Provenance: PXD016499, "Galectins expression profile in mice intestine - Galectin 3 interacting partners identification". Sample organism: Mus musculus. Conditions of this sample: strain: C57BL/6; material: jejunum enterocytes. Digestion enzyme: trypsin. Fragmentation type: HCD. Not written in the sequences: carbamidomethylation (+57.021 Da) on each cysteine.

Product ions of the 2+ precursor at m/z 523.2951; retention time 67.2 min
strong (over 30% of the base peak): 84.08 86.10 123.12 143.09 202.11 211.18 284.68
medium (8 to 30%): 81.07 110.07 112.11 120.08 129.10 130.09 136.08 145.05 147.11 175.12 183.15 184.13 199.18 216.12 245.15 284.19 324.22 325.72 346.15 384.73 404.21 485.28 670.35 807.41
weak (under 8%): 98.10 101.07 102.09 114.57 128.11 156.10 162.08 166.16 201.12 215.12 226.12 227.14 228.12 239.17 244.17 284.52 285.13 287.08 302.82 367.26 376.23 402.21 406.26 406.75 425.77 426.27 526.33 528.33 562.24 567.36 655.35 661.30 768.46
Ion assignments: nothing assigned
Proposed sequence: unknown
Neutral mass: 1044.576 Da